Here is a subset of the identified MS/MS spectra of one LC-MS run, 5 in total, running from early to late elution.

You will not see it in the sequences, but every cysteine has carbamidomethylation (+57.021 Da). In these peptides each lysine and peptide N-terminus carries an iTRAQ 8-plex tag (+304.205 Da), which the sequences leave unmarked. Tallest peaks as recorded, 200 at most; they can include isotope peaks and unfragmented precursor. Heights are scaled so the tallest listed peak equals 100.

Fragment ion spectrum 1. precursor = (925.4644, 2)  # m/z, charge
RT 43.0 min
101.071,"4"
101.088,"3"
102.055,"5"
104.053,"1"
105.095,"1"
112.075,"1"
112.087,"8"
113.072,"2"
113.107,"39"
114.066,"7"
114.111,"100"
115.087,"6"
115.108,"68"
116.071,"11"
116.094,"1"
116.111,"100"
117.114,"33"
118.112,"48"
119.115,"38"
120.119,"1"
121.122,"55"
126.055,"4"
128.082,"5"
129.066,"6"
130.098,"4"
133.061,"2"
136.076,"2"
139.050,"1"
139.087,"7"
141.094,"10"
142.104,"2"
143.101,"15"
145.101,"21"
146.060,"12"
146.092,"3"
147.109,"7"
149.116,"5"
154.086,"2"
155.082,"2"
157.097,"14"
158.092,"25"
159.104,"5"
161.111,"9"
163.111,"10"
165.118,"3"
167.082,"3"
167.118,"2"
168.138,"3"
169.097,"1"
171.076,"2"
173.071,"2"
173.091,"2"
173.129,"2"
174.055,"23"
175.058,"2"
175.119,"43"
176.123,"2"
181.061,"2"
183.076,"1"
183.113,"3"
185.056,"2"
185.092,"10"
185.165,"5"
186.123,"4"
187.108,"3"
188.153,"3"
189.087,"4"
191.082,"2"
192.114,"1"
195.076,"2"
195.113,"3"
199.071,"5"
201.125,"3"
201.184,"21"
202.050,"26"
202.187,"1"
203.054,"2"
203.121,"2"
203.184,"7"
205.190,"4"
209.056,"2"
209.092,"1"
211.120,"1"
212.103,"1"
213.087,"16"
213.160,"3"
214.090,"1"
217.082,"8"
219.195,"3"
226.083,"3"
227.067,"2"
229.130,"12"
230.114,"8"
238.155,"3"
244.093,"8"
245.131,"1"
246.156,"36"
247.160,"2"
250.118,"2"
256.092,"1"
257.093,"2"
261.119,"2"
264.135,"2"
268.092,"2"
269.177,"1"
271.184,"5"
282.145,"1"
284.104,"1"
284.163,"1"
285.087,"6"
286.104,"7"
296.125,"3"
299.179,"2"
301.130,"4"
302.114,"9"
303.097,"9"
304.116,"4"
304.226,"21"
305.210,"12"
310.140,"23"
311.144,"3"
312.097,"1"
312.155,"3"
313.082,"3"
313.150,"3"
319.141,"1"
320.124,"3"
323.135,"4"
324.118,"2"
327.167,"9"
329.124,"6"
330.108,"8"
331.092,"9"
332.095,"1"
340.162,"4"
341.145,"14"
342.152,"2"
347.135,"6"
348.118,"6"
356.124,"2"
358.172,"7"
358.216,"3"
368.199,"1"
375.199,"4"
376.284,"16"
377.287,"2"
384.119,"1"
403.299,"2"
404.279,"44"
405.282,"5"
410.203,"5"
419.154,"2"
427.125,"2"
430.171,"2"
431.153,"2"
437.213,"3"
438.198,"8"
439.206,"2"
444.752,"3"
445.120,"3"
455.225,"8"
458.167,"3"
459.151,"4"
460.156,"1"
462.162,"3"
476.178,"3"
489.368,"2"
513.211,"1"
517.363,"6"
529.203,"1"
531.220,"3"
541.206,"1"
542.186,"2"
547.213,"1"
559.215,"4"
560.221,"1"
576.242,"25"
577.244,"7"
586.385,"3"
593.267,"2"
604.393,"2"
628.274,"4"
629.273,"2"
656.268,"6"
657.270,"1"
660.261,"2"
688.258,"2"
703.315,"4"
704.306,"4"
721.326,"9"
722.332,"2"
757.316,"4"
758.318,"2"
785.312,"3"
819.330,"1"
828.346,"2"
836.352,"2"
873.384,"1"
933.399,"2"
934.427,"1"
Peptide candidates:
1. VISESPPDQW(diox)EAR | good, 90%
Precursor error: -1.0 ppm
Matched intensity: 59%
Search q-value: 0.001
Peak labels: 175.119: y(1)+, 246.156: y(2)+, 375.199: y(3)+, 593.267: y(4)+, 721.326: y(5)+, 836.352: y(6)+, 933.399: y(7)+, 404.279: b(1)+, 517.363: b(2)+, 604.393: b(3)+, 158.092: y(1)-NH3+, 229.130: y(2)-NH3+, 358.172: y(3)-NH3+, 576.242: y(4)-NH3+, 703.315: y(5)-H2O+, 704.306: y(5)-NH3+, 819.330: y(6)-NH3+, 586.385: b(3)-H2O+, 376.284: a(1)+, 489.368: a(2)+, 264.135: SPP-H2O internal, 282.145: SPP internal, 286.104: SES-H2O internal, 304.116: SES internal, 310.140: PPD internal, 341.145: PDQ internal, 419.154: W(diox)EA internal, 438.198: PPDQ internal, 458.167: QW(diox)E-H2O internal, 462.162: DQW(diox) internal, 476.178: QW(diox)E internal, 547.213: QW(diox)EA internal, 559.215: PDQW(diox) internal, 656.268: PPDQW(diox) internal, 688.258: PDQW(diox)E internal, 785.312: PPDQW(diox)E internal, 101.071: imm(Q), 102.055: imm(E), 112.087: imm(R-NH3), 305.210: intact tag, 113.107: tag reporter, 114.111: tag reporter, 115.108: tag reporter, 116.111: tag reporter, 117.114: tag reporter, 118.112: tag reporter, 119.115: tag reporter, 120.119: tag reporter, 121.122: tag reporter, 176.123: y(1)+ M+1, 247.160: y(2)+ M+1, 311.144: PPD internal M+1, 342.152: PDQ internal M+1, 377.287: a(1)+ M+1, 405.282: b(1)+ M+1, 439.206: PPDQ internal M+1, 560.221: PDQW(diox) internal M+1, 577.244: y(4)-NH3+ M+1, 657.270: PPDQW(diox) internal M+1, 722.332: y(5)+ M+1

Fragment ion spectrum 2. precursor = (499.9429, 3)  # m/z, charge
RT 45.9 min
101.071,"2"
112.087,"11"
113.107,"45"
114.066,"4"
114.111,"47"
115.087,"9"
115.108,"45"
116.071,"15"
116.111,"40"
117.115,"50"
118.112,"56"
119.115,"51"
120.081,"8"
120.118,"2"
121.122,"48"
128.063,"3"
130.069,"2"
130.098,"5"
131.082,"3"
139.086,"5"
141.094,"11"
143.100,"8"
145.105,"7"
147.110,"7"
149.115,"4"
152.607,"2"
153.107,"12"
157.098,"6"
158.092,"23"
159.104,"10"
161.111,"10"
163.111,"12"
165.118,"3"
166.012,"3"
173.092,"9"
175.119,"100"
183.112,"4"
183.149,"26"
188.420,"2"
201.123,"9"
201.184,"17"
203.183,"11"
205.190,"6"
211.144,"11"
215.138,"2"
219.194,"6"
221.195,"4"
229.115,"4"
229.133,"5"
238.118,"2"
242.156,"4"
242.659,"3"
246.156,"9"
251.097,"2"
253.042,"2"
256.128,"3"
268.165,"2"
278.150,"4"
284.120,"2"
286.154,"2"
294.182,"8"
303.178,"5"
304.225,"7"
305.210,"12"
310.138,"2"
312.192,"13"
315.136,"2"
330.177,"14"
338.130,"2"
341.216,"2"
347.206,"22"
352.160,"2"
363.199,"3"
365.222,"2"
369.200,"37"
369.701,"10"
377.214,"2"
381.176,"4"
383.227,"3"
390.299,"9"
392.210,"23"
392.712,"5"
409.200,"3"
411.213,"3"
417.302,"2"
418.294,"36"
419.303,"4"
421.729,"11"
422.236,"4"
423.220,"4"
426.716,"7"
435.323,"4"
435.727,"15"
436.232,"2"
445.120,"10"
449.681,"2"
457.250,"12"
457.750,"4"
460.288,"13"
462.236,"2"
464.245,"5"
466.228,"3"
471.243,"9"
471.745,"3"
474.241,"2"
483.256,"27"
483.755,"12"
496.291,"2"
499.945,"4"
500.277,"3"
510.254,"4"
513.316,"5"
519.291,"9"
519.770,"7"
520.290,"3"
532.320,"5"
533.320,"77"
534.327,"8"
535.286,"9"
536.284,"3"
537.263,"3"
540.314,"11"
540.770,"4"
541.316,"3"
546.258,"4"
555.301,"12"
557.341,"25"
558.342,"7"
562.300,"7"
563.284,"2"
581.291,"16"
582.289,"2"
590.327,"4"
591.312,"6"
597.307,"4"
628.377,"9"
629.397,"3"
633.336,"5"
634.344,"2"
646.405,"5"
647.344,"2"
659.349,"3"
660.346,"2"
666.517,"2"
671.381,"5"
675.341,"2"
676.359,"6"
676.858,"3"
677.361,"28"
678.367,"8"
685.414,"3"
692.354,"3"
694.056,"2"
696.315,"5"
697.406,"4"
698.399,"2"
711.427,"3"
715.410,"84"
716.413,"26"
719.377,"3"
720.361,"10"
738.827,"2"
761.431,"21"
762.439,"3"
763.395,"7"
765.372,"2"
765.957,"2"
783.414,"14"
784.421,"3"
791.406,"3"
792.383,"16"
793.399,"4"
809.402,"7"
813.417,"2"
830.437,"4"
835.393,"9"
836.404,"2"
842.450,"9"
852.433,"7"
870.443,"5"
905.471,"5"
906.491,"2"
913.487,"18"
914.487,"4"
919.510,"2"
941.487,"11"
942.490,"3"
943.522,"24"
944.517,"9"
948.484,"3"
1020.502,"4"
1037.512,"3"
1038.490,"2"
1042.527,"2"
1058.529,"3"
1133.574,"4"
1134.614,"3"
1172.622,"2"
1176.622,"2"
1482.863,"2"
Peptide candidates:
1. LDIDSAPITAR plus a sodium ion in place of a proton (+21.982 Da), site not determined | good, 90%
Peak labels: 175.119: y(1)+, 246.156: y(2)+, 347.206: y(3)+, 460.288: y(4)+, 557.341: y(5)+, 628.377: y(6)+, 715.410: y(7)+, 852.433: y(8)+, 426.716: y(8)++, 483.256: y(9)++, 540.770: y(10)++, 418.294: b(1)+, 533.320: b(2)+, 646.405: b(3)+, 783.414: b(4)+, 870.443: b(5)+, 941.487: b(6)+, 158.092: y(1)-NH3+, 229.133: y(2)-NH3+, 330.177: y(3)-NH3+, 540.314: y(5)-NH3+, 697.406: y(7)-H2O+, 835.393: y(8)-NH3+, 948.484: y(9)-NH3+, 474.241: y(9)-H2O++, 390.299: a(1)+, 842.450: a(5)+, 913.487: a(6)+, 499.945: precursor+++, 173.092: TA internal, 183.149: PI-CO internal, 201.123: DI-CO internal, 211.144: PI internal, 215.138: IT internal, 229.115: DI internal, 238.118: SAP-H2O internal, 251.097: ID(na) internal, 256.128: SAP internal, 294.182: PIT-H2O internal, 312.192: PIT internal, 338.130: ID(na)S internal, 383.227: APIT internal, 112.087: imm(R-NH3), 305.210: intact tag, 113.107: tag reporter, 114.111: tag reporter, 115.108: tag reporter, 116.111: tag reporter, 117.115: tag reporter, 118.112: tag reporter, 119.115: tag reporter, 120.118: tag reporter, 121.122: tag reporter, 419.303: b(1)+ M+1, 483.755: y(9)++ M+1, 500.277: precursor+++ M+1, 534.327: b(2)+ M+1, 541.316: y(5)-NH3+ M+1, 558.342: y(5)+ M+1, 698.399: y(7)-H2O+ M+1, 716.413: y(7)+ M+1, 784.421: b(4)+ M+1, 836.404: y(8)-NH3+ M+1, 914.487: a(6)+ M+1, 942.490: b(6)+ M+1

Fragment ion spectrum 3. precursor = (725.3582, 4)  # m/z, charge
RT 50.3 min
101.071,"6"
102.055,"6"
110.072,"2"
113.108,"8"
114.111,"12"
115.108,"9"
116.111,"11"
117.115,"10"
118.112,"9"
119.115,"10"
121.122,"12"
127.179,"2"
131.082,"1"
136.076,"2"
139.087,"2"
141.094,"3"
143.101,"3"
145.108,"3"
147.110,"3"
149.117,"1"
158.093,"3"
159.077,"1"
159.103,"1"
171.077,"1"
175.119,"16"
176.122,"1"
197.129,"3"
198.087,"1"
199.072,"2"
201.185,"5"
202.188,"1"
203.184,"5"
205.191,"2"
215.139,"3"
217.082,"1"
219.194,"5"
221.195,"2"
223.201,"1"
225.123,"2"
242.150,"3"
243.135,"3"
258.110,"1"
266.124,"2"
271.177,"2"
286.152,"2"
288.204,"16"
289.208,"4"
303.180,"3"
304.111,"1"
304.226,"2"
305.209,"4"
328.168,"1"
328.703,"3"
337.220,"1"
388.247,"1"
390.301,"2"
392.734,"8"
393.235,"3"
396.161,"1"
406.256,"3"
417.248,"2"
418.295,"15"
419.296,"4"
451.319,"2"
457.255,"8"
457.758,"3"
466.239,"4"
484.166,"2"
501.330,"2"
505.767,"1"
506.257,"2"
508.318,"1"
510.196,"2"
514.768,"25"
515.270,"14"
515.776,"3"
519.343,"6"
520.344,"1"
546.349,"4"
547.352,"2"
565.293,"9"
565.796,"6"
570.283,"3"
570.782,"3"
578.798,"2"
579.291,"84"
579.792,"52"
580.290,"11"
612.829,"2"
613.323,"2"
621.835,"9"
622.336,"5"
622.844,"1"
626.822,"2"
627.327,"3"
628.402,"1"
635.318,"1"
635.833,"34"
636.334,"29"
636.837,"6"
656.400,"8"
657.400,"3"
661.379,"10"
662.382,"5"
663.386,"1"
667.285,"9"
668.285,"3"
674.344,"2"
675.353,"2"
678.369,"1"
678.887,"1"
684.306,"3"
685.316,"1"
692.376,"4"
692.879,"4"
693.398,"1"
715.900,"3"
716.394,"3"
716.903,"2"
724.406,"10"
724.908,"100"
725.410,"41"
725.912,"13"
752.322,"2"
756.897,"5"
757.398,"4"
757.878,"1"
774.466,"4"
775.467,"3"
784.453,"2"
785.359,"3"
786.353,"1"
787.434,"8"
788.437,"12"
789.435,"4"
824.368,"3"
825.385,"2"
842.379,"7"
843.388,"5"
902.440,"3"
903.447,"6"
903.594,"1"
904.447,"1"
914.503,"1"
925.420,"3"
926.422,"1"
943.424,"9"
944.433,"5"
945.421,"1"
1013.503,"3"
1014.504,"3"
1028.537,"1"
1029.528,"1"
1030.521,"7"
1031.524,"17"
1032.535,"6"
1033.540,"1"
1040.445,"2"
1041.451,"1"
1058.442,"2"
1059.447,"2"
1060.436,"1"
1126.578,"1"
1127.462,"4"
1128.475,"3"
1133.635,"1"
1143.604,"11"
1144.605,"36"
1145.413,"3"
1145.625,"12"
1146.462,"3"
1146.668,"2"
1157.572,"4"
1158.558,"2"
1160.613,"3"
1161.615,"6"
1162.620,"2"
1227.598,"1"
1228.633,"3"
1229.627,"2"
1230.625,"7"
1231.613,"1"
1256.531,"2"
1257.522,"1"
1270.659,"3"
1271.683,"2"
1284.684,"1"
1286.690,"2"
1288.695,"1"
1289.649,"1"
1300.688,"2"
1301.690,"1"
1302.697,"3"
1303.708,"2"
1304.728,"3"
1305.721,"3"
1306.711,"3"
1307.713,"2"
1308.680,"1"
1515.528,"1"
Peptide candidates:
1. TIHQEDELIEIQSDTGTW(diox)YQR | good, 90%
Precursor error: +1.8 ppm
Matched intensity: 51%
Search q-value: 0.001
Source protein: Synaptic vesicle glycoprotein 2A (Sv2a, Q02563)
Location: 399-419
Peak labels: 175.119: y(1)+, 303.180: y(2)+, 466.239: y(3)+, 684.306: y(4)+, 785.359: y(5)+, 842.379: y(6)+, 943.424: y(7)+, 1058.442: y(8)+, 406.256: b(1)+, 519.343: b(2)+, 656.400: b(3)+, 328.703: b(3)++, 784.453: b(4)+, 392.734: b(4)++, 457.255: b(5)++, 1028.537: b(6)+, 514.768: b(6)++, 1157.572: b(7)+, 579.291: b(7)++, 1270.659: b(8)+, 635.833: b(8)++, 692.376: b(9)++, 756.897: b(10)++, 158.093: y(1)-NH3+, 286.152: y(2)-NH3+, 667.285: y(4)-NH3+, 824.368: y(6)-H2O+, 925.420: y(7)-H2O+, 1040.445: y(8)-H2O+, 1127.462: y(9)-H2O+, 1256.531: y(10)-NH3+, 501.330: b(2)-H2O+, 505.767: b(6)-H2O++, 506.257: b(6)-NH3++, 570.283: b(7)-H2O++, 570.782: b(7)-NH3++, 626.822: b(8)-H2O++, 627.327: b(8)-NH3++, 628.402: a(3)+, 131.082: TG-CO internal, 159.077: TG internal, 199.072: DT-H2O internal, 215.139: EL-CO internal, 217.082: DT internal, 225.123: EL-H2O internal, 242.150: IQ internal, 243.135: EL internal, 258.110: QE internal, 266.124: HQ internal, 304.111: SDT internal, 510.196: W(diox)YQ internal, 101.071: imm(Q), 102.055: imm(E), 110.072: imm(H), 136.076: imm(Y), 305.209: intact tag, 113.108: tag reporter, 114.111: tag reporter, 115.108: tag reporter, 116.111: tag reporter, 117.115: tag reporter, 118.112: tag reporter, 119.115: tag reporter, 121.122: tag reporter, 176.122: y(1)+ M+1, 393.235: b(4)++ M+1, 457.758: b(5)++ M+1, 515.270: b(6)++ M+1, 515.776: b(6)++ M+2, 520.344: b(2)+ M+1, 579.792: b(7)++ M+1, 580.290: b(7)++ M+2, 636.334: b(8)++ M+1, 636.837: b(8)++ M+2, 657.400: b(3)+ M+1, 668.285: y(4)-NH3+ M+1, 685.316: y(4)+ M+1, 692.879: b(9)++ M+1, 757.398: b(10)++ M+1, 786.353: y(5)+ M+1, 843.388: y(6)+ M+1, 926.422: y(7)-H2O+ M+1, 944.433: y(7)+ M+1, 945.421: y(7)+ M+2, 1029.528: b(6)+ M+1, 1041.451: y(8)-H2O+ M+1, 1059.447: y(8)+ M+1, 1060.436: y(8)+ M+2, 1128.475: y(9)-H2O+ M+1, 1158.558: b(7)+ M+1, 1257.522: y(10)-NH3+ M+1, 1271.683: b(8)+ M+1

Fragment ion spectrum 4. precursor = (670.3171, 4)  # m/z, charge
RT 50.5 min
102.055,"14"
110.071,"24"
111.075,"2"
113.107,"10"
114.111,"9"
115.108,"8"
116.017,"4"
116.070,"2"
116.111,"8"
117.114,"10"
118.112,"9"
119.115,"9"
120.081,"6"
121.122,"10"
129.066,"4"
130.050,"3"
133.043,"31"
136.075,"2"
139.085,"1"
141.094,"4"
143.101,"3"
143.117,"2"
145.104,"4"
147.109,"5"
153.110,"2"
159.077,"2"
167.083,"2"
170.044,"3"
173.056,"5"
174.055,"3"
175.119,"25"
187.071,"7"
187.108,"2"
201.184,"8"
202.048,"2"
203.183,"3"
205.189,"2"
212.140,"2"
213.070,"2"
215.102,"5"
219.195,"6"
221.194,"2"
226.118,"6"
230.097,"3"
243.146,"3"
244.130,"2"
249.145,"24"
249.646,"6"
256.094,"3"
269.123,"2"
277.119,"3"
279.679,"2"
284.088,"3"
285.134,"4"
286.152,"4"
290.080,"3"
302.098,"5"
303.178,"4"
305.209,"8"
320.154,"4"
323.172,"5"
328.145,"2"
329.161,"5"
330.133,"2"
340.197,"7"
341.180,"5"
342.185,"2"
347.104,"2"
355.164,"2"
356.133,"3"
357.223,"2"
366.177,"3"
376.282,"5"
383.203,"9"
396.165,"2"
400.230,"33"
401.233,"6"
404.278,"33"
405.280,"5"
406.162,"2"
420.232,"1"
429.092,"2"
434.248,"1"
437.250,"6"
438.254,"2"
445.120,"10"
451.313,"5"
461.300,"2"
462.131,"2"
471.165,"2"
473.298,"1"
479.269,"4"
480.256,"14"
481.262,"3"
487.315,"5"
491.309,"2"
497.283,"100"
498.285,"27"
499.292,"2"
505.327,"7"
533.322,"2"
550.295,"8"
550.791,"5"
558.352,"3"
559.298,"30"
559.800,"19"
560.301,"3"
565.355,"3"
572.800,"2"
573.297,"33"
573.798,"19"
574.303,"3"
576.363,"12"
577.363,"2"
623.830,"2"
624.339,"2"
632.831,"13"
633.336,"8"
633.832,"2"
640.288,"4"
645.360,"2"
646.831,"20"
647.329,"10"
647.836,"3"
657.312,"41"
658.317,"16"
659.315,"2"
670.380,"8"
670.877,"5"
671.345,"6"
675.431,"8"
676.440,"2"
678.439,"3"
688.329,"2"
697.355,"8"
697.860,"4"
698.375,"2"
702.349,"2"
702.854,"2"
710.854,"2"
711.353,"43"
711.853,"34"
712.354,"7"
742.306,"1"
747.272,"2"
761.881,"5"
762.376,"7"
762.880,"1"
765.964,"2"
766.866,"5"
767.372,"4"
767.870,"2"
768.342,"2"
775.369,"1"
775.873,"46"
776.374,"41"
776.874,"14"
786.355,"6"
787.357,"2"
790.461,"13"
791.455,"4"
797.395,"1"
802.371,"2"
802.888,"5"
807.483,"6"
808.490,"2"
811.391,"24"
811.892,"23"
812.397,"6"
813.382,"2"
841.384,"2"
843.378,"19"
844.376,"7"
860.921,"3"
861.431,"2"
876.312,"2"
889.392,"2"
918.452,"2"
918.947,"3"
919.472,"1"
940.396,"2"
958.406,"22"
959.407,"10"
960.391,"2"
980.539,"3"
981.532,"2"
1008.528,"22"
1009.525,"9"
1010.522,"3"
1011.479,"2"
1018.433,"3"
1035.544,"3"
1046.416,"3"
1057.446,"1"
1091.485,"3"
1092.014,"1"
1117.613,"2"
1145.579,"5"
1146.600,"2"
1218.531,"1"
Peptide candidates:
1. VTAVDW(diox)HFEEAVDGECPPQR | good, 90%
Precursor error: +0.3 ppm
Matched intensity: 76%
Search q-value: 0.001
Source protein: Multifunctional protein CAD (Cad, A0A8I5ZMM2)
Location: 1438-1457
Peak labels: 175.119: y(1)+, 303.178: y(2)+, 400.230: y(3)+, 497.283: y(4)+, 249.145: y(4)++, 657.312: y(5)+, 329.161: y(5)++, 786.355: y(6)+, 843.378: y(7)+, 958.406: y(8)+, 404.278: b(1)+, 505.327: b(2)+, 576.363: b(3)+, 675.431: b(4)+, 790.461: b(5)+, 1008.528: b(6)+, 1145.579: b(7)+, 573.297: b(7)++, 646.831: b(8)++, 711.353: b(9)++, 775.873: b(10)++, 811.391: b(11)++, 860.921: b(12)++, 1011.479: b(15)++, 1091.485: b(16)++, 286.152: y(2)-NH3+, 383.203: y(3)-NH3+, 479.269: y(4)-H2O+, 480.256: y(4)-NH3+, 640.288: y(5)-NH3+, 768.342: y(6)-H2O+, 940.396: y(8)-H2O+, 487.315: b(2)-H2O+, 558.352: b(3)-H2O+, 702.349: b(9)-H2O++, 766.866: b(10)-H2O++, 376.282: a(1)+, 980.539: a(6)+, 159.077: GE-CO internal, 173.056: DG internal, 187.071: GE internal, 187.108: VD-CO internal, 215.102: VD internal, 226.118: PQ internal, 277.119: FE internal, 284.088: DGE-H2O internal, 285.134: HF internal, 290.080: EC internal, 302.098: DGE internal, 323.172: PPQ internal, 328.145: W(diox)H-CO internal, 330.133: EEA internal, 347.104: GEC internal, 356.133: W(diox)H internal, 406.162: FEE internal, 462.131: DGEC internal, 471.165: DW(diox)H internal, 102.055: imm(E), 110.071: imm(H), 133.043: imm(C(cam)), 305.209: intact tag, 113.107: tag reporter, 114.111: tag reporter, 115.108: tag reporter, 116.111: tag reporter, 117.114: tag reporter, 118.112: tag reporter, 119.115: tag reporter, 121.122: tag reporter, 111.075: imm(H) M+1, 249.646: y(4)++ M+1, 401.233: y(3)+ M+1, 405.280: b(1)+ M+1, 481.262: y(4)-NH3+ M+1, 498.285: y(4)+ M+1, 499.292: y(4)+ M+2, 573.798: b(7)++ M+1, 574.303: b(7)++ M+2, 577.363: b(3)+ M+1, 647.329: b(8)++ M+1, 647.836: b(8)++ M+2, 658.317: y(5)+ M+1, 659.315: y(5)+ M+2, 676.440: b(4)+ M+1, 702.854: b(9)-H2O++ M+1, 711.853: b(9)++ M+1, 712.354: b(9)++ M+2, 767.372: b(10)-H2O++ M+1, 767.870: b(10)-H2O++ M+2, 776.374: b(10)++ M+1, 776.874: b(10)++ M+2, 787.357: y(6)+ M+1, 791.455: b(5)+ M+1, 811.892: b(11)++ M+1, 812.397: b(11)++ M+2, 844.376: y(7)+ M+1, 861.431: b(12)++ M+1, 959.407: y(8)+ M+1, 981.532: a(6)+ M+1, 1009.525: b(6)+ M+1, 1010.522: b(6)+ M+2, 1146.600: b(7)+ M+1

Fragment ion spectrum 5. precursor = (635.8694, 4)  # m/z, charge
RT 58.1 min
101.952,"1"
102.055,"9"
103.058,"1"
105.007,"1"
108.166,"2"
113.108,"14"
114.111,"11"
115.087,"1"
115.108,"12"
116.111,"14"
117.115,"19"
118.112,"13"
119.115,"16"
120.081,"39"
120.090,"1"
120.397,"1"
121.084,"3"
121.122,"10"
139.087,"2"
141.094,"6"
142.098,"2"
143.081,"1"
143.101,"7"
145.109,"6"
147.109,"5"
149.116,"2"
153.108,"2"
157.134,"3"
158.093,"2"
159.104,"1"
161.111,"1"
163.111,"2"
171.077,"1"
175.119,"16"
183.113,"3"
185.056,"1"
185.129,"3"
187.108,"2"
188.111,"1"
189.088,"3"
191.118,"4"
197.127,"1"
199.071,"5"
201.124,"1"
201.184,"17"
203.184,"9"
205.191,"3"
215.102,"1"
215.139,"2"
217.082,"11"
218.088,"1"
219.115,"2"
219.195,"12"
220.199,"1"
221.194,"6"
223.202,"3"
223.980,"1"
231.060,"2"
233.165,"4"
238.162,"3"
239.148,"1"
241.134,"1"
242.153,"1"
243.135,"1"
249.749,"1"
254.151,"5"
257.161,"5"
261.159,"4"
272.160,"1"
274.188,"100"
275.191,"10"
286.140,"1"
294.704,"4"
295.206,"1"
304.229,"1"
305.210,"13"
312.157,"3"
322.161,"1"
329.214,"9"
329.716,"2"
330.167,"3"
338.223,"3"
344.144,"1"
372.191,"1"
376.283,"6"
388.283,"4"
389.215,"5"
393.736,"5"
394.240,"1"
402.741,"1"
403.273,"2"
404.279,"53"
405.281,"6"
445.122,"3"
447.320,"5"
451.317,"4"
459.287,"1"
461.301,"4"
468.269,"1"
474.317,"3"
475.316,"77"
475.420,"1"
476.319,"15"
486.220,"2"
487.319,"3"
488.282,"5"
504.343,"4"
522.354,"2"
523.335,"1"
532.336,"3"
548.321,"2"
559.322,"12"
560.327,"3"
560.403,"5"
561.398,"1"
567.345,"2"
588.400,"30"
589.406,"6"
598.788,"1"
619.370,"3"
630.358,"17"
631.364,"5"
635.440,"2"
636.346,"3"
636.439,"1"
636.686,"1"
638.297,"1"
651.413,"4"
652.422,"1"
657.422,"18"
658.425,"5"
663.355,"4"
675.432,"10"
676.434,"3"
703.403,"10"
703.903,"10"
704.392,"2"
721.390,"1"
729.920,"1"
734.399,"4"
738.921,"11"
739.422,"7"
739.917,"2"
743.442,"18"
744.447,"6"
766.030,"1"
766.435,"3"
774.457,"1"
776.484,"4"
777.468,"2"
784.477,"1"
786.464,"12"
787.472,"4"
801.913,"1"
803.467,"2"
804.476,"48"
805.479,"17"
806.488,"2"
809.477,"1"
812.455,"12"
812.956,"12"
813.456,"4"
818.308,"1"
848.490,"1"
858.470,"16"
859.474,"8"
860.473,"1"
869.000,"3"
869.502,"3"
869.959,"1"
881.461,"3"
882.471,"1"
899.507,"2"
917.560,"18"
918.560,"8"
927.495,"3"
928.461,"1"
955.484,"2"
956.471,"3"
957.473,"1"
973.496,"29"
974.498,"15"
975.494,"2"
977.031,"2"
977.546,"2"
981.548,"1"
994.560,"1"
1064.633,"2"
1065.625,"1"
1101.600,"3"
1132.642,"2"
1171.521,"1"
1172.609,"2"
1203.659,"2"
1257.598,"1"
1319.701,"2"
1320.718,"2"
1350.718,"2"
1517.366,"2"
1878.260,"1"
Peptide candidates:
1. VAISELFAKN(deam)DLAAVDVR | firm, 99%
Precursor error: +0.5 ppm
Matched intensity: 78%
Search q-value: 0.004
Source protein: Nucleolin (Ncl, P13383)
Location: 329-346
Peak labels: 175.119: y(1)+, 274.188: y(2)+, 389.215: y(3)+, 488.282: y(4)+, 559.322: y(5)+, 630.358: y(6)+, 743.442: y(7)+, 858.470: y(8)+, 973.496: y(9)+, 703.403: y(10)++, 738.921: y(11)++, 812.455: y(12)++, 869.000: y(13)++, 977.031: y(15)++, 404.279: b(1)+, 475.316: b(2)+, 588.400: b(3)+, 675.432: b(4)+, 804.476: b(5)+, 917.560: b(6)+, 1064.633: b(7)+, 899.507: b(11)++, 158.093: y(1)-NH3+, 257.161: y(2)-NH3+, 372.191: y(3)-NH3+, 955.484: y(9)-H2O+, 956.471: y(9)-NH3+, 729.920: y(11)-H2O++, 657.422: b(4)-H2O+, 786.464: b(5)-H2O+, 376.283: a(1)+, 447.320: a(2)+, 560.403: a(3)+, 776.484: a(5)+, 115.087: AA-CO internal, 143.081: AA internal, 157.134: AI-CO internal, 183.113: IS-H2O internal, 185.129: AI internal, 187.108: VD-CO internal, 189.088: SE-CO internal, 191.118: FA-CO internal, 199.071: SE-H2O internal, 201.124: IS internal, 215.102: VD internal, 215.139: EL-CO internal, 217.082: SE internal, 219.115: FA internal, 231.060: N(deam)D internal, 233.165: LF-CO internal, 242.153: AAV internal, 243.135: EL internal, 254.151: AIS-H2O internal, 261.159: LF internal, 272.160: AIS internal, 286.140: AVD internal, 312.157: ISE-H2O internal, 330.167: ISE internal, 344.144: N(deam)DL internal, 504.343: AK internal, 619.370: AKN(deam) internal, 651.413: FAK internal, 663.355: KN(deam)D internal, 734.399: AKN(deam)D internal, 766.435: FAKN(deam) internal, 102.055: imm(E), 305.210: intact tag, 113.108: tag reporter, 114.111: tag reporter, 115.108: tag reporter, 116.111: tag reporter, 117.115: tag reporter, 118.112: tag reporter, 119.115: tag reporter, 121.122: tag reporter, 103.058: imm(E) M+1, 218.088: SE internal M+1, 275.191: y(2)+ M+1, 405.281: b(1)+ M+1, 476.319: b(2)+ M+1, 560.327: y(5)+ M+1, 561.398: a(3)+ M+1, 589.406: b(3)+ M+1, 631.364: y(6)+ M+1, 652.422: FAK internal M+1, 658.425: b(4)-H2O+ M+1, 676.434: b(4)+ M+1, 703.903: y(10)++ M+1, 704.392: y(10)++ M+2, 739.422: y(11)++ M+1, 739.917: y(11)++ M+2, 744.447: y(7)+ M+1, 787.472: b(5)-H2O+ M+1, 805.479: b(5)+ M+1, 806.488: b(5)+ M+2, 812.956: y(12)++ M+1, 813.456: y(12)++ M+2, 859.474: y(8)+ M+1, 860.473: y(8)+ M+2, 869.502: y(13)++ M+1, 918.560: b(6)+ M+1, 957.473: y(9)-NH3+ M+1, 974.498: y(9)+ M+1, 975.494: y(9)+ M+2, 977.546: y(15)++ M+1, 1065.625: b(7)+ M+1

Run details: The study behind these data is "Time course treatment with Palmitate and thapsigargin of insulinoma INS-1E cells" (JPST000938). The sample is from Rattus rattus. Recorded for this sample: material: INS-1E insulinoma cells; strain: INS-1E. Proteins were cut into peptides with trypsin. Mass spectrometer LTQ Orbitrap Velos, fragmentation HCD.